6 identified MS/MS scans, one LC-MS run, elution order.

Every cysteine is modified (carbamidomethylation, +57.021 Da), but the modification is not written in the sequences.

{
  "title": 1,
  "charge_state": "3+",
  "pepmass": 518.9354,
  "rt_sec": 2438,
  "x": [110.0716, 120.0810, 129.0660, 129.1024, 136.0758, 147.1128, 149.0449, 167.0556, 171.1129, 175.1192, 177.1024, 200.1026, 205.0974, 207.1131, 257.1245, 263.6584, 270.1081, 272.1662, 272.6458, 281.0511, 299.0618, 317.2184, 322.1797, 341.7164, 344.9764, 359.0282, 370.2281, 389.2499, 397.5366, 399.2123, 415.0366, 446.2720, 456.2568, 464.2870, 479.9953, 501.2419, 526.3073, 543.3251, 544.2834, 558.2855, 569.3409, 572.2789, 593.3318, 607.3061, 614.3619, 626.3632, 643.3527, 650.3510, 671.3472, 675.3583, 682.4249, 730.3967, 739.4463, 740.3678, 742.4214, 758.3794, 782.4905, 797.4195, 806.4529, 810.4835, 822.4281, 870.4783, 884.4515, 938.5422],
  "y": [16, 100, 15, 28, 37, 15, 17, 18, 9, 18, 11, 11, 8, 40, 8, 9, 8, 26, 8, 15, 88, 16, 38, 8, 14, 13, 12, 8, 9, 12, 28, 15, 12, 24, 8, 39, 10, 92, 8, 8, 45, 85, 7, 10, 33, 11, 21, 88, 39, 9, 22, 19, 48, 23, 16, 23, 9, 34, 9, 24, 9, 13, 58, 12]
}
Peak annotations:
- 147.1128: y1 +K
- 317.2184: y3 +GL
- 464.2870: y4 +F
- 593.3318: y5 +E
- 650.3510: y6 +G
- 797.4195: y7 +F
- 399.2123: y7++
- 884.4515: y8 +S
- 501.2419: b5
- 572.2789: b6 +A
- 671.3472: b7 +V
- 758.3794: b8 +S
- 129.1024: y1-H2O
- 740.3678: b8-H2O
- 544.2834: a6
- 643.3527: a7
- 120.0810: imm(F)
Top candidate: ATRGN[Deamidated]AVSFGEFGLK - 0.95

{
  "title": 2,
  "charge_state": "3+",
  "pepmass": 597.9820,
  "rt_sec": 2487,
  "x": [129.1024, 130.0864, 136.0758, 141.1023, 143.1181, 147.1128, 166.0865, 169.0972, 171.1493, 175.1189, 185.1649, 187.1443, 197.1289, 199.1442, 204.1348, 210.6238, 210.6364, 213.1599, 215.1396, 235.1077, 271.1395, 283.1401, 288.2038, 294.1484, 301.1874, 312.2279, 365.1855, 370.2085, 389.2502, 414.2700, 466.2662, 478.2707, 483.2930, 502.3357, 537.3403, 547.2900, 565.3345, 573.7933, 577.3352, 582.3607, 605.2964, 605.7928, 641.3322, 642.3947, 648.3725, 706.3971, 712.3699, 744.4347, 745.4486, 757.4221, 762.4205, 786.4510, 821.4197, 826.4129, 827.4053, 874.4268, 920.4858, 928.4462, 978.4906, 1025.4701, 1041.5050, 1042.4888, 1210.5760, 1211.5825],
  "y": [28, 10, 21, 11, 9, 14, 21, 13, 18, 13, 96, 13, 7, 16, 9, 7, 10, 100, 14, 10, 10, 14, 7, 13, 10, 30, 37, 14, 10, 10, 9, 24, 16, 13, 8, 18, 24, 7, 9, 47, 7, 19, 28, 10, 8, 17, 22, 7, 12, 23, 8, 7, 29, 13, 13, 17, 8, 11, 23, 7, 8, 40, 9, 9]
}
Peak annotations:
- 147.1128: y1 +K
- 294.1484: y2 +M[Oxidation]
- 365.1855: y3 +A
- 478.2707: y4 +I
- 641.3322: y5 +Y
- 712.3699: y6 +A
- 827.4053: y7 +N[Deamidated]
- 928.4462: y8 +T
- 1042.4888: y9 +N
- 1210.5760: y11 +PA
- 605.7928: y11++
- 213.1599: b2 +VL
- 312.2279: b3 +V
- 582.3607: b6 +VGN
- 129.1024: y1-H2O
- 130.0864: y1-NH3
- 301.1874: y3-CH4SO
- 414.2700: y4-CH4SO
- 577.3352: y5-CH4SO
- 648.3725: y6-CH4SO
- 978.4906: y9-CH4SO
- 1025.4701: y9-NH3
- 573.7933: y11-CH4SO++
- 565.3345: b6-NH3
- 185.1649: a2
- 141.1023: int PA-CO
- 169.0972: int PA
- 171.1493: int VV-CO
- 199.1442: int VV
- 235.1077: int AY
- 271.1395: int VGN
- 283.1401: int NPA
- 370.2085: int VVGN
- 136.0758: imm(Y)
- 1211.5825: y11 13C
Top candidate: VLVVGNPANTN[Deamidated]AYIAM[Oxidation]K - 0.85; VLVVGNPAN[Deamidated]TNAYIAM[Oxidation]K - 0.10
Too few site-determining ions to place the modification firmly.

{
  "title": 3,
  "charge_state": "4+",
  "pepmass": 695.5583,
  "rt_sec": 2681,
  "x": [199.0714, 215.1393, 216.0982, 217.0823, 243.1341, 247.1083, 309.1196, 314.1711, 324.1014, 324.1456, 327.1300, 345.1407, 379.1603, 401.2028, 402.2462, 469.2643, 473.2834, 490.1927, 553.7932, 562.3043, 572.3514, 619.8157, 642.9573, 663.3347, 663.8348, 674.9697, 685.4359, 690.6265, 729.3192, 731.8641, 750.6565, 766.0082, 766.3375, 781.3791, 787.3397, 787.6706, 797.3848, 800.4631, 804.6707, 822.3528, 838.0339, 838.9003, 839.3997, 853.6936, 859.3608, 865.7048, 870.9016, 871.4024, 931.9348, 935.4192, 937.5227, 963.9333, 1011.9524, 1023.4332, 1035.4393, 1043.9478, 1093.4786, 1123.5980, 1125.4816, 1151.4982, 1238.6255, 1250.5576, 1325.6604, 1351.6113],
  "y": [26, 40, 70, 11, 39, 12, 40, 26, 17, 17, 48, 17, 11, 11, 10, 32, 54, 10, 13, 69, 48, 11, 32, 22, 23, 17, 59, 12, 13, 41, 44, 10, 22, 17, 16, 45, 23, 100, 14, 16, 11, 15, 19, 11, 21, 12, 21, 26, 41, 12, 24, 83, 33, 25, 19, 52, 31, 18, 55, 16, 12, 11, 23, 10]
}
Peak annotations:
- 402.2462: y3 +NIR
- 473.2834: y4 +A
- 572.3514: y5 +V
- 685.4359: y6 +L
- 800.4631: y7 +D
- 937.5227: y8 +H
- 469.2643: y8++
- 1123.5980: y9 +W
- 562.3043: y9++
- 1238.6255: y10 +D
- 619.8157: y10++
- 1325.6604: y11 +S
- 663.3347: y11++
- 731.8641: y12++ +H
- 797.3848: y13++ +M
- 870.9016: y14++ +M[Oxidation]
- 935.4192: y15++ +E
- 963.9333: y16++ +G
- 642.9573: y16+++
- 1043.9478: y17++ +C
- 1125.4816: y18++ +Y
- 750.6565: y18+++
- 822.3528: y20+++ +SQ
- 314.1711: b3 +ALE
- 401.2028: b4 +S
- 553.7932: y9-NH3++
- 838.9003: y14-CH4SO++
- 931.9348: y16-CH4SO++
- 1011.9524: y17-CH4SO++
- 1035.4393: y17-NH3++
- 1093.4786: y18-CH4SO++
- 199.0714: int ES-H2O
- 215.1393: int LE-CO
- 216.0982: int SQ
- 217.0823: int ES
- 243.1341: int LE
- 324.1014: int YC
- 324.1456: int WH
- 327.1300: int ESQ-H2O
- 345.1407: int ESQ
- 379.1603: int SQY
- 663.8348: y11++ 13C
- 839.3997: y14-CH4SO++ 13C
- 871.4024: y14++ 13C
Top candidate: ALESQYCGEM[Oxidation]MHSDWHDLVANIR with an M+1 precursor - 0.90; ALESQYCGEMM[Oxidation]HSDWHDLVANIR with an M+1 precursor - 0.10
Too few site-determining ions to place the modification firmly.

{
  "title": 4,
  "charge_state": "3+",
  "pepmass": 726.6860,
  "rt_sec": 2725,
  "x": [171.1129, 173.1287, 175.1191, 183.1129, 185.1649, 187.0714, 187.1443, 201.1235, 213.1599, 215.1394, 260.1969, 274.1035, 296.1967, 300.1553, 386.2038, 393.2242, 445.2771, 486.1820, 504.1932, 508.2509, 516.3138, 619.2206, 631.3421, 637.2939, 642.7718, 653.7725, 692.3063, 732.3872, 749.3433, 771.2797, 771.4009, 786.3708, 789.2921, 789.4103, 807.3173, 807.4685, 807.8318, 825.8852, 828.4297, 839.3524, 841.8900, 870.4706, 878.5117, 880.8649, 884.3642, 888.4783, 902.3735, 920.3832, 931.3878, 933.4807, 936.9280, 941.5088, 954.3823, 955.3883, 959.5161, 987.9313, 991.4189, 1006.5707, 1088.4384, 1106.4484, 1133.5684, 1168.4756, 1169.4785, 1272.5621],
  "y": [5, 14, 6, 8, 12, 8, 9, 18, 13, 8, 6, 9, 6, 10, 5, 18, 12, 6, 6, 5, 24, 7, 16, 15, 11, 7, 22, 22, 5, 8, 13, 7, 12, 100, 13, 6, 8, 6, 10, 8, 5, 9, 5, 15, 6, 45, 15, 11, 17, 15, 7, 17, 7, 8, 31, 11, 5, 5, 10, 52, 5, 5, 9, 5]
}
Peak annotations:
- 260.1969: y2 +IK
- 445.2771: y4 +GQ
- 516.3138: y5 +A
- 631.3421: y6 +N[Deamidated]
- 732.3872: y7 +T
- 789.4103: y8 +G
- 888.4783: y9 +V
- 959.5161: y10 +A
- 274.1035: b3 +SGE
- 504.1932: b5 +TE
- 619.2206: b6 +D
- 920.3832: b9 +STI
- 991.4189: b10 +A
- 1106.4484: b11 +D
- 771.4009: y8-H2O
- 386.2038: y8-H2O++
- 870.4706: y9-H2O
- 941.5088: y10-H2O
- 486.1820: b5-H2O
- 789.2921: b8-H2O
- 902.3735: b9-H2O
- 1088.4384: b11-H2O
- 1272.5621: b13-H2O
- 171.1129: int AV
- 187.0714: int GE
- 187.1443: int TI-CO
- 215.1394: int TI
- 300.1553: int IAD
Top candidate: SGETEDSTIADIAVGTN[Deamidated]AGQIK - 0.99

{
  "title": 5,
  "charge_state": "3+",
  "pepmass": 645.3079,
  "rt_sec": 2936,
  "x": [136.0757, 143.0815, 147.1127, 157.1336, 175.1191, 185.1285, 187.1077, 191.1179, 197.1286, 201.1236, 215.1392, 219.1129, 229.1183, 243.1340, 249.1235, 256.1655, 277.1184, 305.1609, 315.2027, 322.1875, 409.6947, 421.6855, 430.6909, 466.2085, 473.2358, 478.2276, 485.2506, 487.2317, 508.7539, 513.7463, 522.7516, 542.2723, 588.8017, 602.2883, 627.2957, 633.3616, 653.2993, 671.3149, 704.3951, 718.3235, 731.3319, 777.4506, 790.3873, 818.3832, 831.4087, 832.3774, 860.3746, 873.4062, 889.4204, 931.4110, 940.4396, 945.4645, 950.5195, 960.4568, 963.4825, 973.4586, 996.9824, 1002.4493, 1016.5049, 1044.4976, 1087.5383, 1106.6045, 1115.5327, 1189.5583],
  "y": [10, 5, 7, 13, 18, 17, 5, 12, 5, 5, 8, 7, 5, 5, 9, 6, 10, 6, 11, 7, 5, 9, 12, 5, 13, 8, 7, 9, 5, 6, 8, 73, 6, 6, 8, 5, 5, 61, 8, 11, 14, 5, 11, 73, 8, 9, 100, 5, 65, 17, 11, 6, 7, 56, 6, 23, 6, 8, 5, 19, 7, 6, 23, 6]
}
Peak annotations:
- 175.1191: y1 +R
- 322.1875: y2 +F
- 485.2506: y3 +Y
- 542.2723: y4 +G
- 671.3149: y5 +E
- 818.3832: y6 +F
- 409.6947: y6++
- 889.4204: y7 +A
- 960.4568: y8 +A
- 602.2883: b6
- 731.3319: b7 +E
- 860.3746: b8 +E
- 430.6909: b8++
- 973.4586: b9 +I
- 487.2317: b9++
- 1044.4976: b10 +A
- 522.7516: b10++
- 1115.5327: b11 +A
- 305.1609: y2-NH3
- 653.2993: y5-H2O
- 421.6855: b8-H2O++
- 478.2276: b9-H2O++
- 513.7463: b10-H2O++
- 832.3774: a8
- 945.4645: a9
- 1016.5049: a10
- 1087.5383: a11
- 143.0815: int AA
- 157.1336: int IA-CO
- 185.1285: int IA
- 191.1179: int AF-CO
- 215.1392: int EI-CO
- 219.1129: int AF
- 243.1340: int EI
- 249.1235: int FE-CO
- 256.1655: int IAA
- 277.1184: int FE
- 136.0757: imm(Y)
Top candidate: GTGRTEEEIAAFEGYFR with an M+1 precursor - 0.99

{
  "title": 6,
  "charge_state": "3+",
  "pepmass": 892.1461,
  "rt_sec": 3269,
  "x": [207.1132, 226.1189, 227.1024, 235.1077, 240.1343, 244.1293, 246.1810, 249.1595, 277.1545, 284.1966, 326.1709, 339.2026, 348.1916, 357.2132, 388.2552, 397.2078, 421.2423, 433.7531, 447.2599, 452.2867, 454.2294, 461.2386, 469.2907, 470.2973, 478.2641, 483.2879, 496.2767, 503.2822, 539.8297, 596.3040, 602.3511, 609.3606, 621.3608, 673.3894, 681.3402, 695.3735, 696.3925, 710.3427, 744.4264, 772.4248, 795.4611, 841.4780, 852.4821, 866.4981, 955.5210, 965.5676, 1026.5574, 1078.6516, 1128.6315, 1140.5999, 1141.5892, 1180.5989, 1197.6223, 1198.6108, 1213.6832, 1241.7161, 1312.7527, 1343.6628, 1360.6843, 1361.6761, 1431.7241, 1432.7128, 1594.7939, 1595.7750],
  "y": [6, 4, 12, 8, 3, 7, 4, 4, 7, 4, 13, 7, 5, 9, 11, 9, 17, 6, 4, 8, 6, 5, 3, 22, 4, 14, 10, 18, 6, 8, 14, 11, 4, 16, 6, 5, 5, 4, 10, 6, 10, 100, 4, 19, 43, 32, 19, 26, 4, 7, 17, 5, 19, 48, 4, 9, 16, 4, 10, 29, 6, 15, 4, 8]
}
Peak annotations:
- 246.1810: y2 +VK
- 388.2552: y4 +AA
- 503.2822: y5 +D
- 602.3511: y6 +V
- 673.3894: y7 +A
- 744.4264: y8 +A
- 841.4780: y9 +P
- 421.2423: y9++
- 955.5210: y10 +N
- 478.2641: y10++
- 1026.5574: y11 +A
- 1141.5892: y12 +N[Deamidated]
- 1198.6108: y13 +G
- 1361.6761: y14 +Y
- 681.3402: y14++
- 1432.7128: y15 +A
- 1595.7750: y16 +Y
- 357.2132: b3 +IDK
- 470.2973: b4 +L
- 696.3925: b6 +PE
- 795.4611: b7 +V
- 866.4981: b8 +A
- 433.7531: b8++
- 965.5676: b9 +V
- 483.2879: b9++
- 1078.6516: b10 +L
- 539.8297: b10++
- 1241.7161: b11 +Y
- 621.3608: b11++
- 1312.7527: b12 +A
- 1180.5989: y13-H2O
- 1343.6628: y14-H2O
- 339.2026: b3-H2O
- 452.2867: b4-H2O
- 207.1132: int YA-CO
- 227.1024: int PE
- 235.1077: int YA
- 240.1343: int PAA
- 244.1293: int DK
- 249.1595: int LY-CO
- 277.1545: int LY
- 284.1966: int AVL
- 326.1709: int PEV
- 348.1916: int LYA
- 397.2078: int PEVA
- 447.2599: int AVLY
- 454.2294: int PAAVD
- 496.2767: int PEVAV
- 609.3606: int PEVAVL
Top candidate: IDKLPEVAVLYAYGN[Deamidated]ANPAAVDAAVK with an M+1 precursor - 0.85; IDKLPEVAVLYAYGNANPAAVDAAVK with an M+2 precursor - 0.05
Either deamidation, or the instrument picked a heavier isotope.

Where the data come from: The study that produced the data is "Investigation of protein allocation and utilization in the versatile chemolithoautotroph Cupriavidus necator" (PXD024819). The specimen is from Cupriavidus necator H16. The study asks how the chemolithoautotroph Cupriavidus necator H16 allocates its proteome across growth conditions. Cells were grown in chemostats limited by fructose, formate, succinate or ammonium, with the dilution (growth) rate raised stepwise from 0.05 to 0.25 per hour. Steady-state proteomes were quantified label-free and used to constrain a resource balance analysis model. Bead-beating lysis in urea/TEAB, DTT reduction, chloroacetamide alkylation, Lys-C and trypsin digestion, SPE cleanup; nanoLC C18 (50 cm) 90 min gradient on Q Exactive HF, data-dependent top-8 acquisition, label-free. Conditions of this sample: strain: H16 (DSM 428); genome: GCA_000009285.2; material: whole cells; setting: chemostat steady state; medium: minimal medium, ammonium limitation (fructose carbon source); dilution rate: 0.25 per hour. For digestion, trypsin was used. MS2 spectra: HCD, acquired on Q Exactive HF.